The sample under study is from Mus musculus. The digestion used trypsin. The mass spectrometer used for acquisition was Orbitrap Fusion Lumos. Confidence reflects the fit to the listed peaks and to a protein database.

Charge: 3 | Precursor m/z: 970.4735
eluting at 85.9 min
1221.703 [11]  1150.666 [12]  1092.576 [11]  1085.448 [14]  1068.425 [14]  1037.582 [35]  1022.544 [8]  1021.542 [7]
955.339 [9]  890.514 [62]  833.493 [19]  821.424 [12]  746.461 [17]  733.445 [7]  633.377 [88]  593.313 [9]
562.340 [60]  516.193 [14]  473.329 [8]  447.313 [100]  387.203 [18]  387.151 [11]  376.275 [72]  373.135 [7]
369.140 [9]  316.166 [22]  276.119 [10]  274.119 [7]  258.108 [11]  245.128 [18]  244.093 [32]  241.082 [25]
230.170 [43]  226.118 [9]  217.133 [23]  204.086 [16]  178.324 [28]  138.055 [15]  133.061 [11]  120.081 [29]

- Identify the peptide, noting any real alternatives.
  [Acetyl]-TDQENNNNISSNPFAALFGSLADAK[TMT6plex]
Reliability: 99%

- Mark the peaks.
  376.275 y1 | 447.313 y2 | 562.340 y3 | 633.377 y4 | 746.461 y5 | 833.493 y6 | 890.514 y7 | 1037.582 y8 | 1150.666 y9 | 1221.703 y10 | 387.151 b3 | 516.193 b4 | 1085.448 b9 | 241.082 b2-H2O | 369.140 b3-H2O | 955.339 b8-NH3 | 1068.425 b9-NH3 | 217.133 int. PF-CO | 244.093 int. DQ | 245.128 int. PF | 258.108 int. QE | 316.166 int. PFA | 373.135 int. DQE | 387.203 int. PFAA | 120.081 imm(F) | 230.170 intact tag